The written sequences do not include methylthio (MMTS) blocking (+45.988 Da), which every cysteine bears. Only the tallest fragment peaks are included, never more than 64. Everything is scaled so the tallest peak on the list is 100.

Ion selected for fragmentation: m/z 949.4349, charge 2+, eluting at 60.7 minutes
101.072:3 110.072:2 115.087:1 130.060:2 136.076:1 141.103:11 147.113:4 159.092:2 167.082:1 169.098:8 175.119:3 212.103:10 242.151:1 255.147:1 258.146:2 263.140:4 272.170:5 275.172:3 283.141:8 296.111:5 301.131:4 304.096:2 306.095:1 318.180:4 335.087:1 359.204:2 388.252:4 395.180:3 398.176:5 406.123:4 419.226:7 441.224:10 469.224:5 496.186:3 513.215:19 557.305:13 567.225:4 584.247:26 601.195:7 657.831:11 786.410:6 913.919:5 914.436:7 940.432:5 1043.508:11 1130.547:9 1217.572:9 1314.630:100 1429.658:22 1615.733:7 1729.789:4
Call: APNWDPSSGAEQTPTSPR (99%)
Modified residues: none
Chemical formula: C80H120N24O30
Precursor mass error: -2.6 ppm
Matched intensity: 73%
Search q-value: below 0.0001
Neutral mass: 1896.855 Da
Fragment matches:
101.072: imm Q
141.103: a2
159.092: imm W
169.098: b2
175.119: y1
212.103: internal PN
255.147: a3
272.170: y2
283.141: b3
301.131: internal NW
359.204: y3
441.224: a4
469.224: b4
557.305: y5
567.225: b5-17
584.247: b5
786.410: y7
913.919: y17(2+)
940.432: prec-18(2+)
1043.508: y10
1130.547: y11
1217.572: y12
1314.630: y13
1429.658: y14
1615.733: y15
1729.789: y16

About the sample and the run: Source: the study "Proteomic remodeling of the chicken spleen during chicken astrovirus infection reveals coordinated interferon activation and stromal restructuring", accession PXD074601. Taxonomy: Gallus gallus. Conditions of this sample: strain: specific-pathogen-free White Leghorn; material: spleen; time: 4 days post-infection. Proteins were subjected to digestion with trypsin. Acquired on Q Exactive.